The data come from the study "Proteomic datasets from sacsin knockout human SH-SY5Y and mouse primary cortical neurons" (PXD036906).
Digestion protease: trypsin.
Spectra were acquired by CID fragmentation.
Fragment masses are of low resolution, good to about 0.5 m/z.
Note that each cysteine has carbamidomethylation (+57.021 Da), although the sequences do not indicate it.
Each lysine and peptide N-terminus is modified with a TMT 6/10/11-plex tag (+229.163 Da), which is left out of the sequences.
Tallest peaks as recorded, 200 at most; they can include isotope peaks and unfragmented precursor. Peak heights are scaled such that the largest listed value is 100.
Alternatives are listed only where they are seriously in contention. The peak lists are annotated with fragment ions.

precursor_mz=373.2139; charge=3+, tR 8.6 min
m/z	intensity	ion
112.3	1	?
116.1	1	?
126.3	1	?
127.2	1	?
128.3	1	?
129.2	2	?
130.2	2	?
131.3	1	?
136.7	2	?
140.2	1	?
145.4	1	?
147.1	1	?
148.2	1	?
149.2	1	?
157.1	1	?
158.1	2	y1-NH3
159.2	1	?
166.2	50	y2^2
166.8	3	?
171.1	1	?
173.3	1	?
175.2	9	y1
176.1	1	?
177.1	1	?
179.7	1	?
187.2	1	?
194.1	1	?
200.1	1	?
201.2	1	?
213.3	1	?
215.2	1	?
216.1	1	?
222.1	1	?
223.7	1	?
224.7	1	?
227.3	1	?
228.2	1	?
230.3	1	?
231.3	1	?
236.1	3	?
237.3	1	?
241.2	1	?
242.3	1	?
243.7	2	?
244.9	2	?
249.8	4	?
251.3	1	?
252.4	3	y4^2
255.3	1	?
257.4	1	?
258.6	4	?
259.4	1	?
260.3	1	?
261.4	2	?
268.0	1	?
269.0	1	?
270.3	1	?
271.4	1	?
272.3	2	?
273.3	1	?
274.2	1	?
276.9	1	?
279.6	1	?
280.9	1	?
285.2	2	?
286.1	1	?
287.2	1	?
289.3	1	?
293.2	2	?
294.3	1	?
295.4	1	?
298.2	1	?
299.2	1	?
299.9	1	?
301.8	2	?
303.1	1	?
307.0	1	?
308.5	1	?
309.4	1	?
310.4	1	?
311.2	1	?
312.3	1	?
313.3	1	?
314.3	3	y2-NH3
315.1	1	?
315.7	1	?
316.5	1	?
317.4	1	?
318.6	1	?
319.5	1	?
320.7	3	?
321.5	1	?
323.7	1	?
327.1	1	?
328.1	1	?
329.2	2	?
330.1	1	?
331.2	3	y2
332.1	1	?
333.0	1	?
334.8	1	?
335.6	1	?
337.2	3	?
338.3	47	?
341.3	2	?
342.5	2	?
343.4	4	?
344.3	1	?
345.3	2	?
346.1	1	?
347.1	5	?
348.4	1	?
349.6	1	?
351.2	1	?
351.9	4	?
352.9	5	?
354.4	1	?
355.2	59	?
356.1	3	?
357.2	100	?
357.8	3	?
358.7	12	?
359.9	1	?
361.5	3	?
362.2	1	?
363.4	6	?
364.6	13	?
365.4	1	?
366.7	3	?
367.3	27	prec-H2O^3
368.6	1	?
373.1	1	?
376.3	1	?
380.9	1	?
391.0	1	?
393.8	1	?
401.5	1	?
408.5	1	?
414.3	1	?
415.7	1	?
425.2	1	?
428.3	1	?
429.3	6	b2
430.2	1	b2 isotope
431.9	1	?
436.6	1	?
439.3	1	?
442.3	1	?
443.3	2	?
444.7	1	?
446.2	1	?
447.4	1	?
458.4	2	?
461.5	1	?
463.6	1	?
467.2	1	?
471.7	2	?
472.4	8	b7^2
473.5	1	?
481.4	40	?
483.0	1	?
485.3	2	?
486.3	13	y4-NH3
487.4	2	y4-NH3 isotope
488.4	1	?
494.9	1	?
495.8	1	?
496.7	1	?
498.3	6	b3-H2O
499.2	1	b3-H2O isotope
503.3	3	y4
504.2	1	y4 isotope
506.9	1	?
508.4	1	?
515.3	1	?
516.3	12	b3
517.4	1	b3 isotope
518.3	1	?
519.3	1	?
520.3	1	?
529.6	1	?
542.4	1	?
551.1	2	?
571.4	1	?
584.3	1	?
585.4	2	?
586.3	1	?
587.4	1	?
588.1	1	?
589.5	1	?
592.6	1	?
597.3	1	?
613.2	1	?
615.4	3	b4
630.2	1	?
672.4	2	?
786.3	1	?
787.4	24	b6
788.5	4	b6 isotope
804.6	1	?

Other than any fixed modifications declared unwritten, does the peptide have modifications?
Nope.

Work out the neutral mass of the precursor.
1116.620 Da, from (m/z − 1.00728) × 3.

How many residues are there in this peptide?
A total of 8 residues.

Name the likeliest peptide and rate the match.
QASVGDRR
How sure: very strong
Other possibilities: none found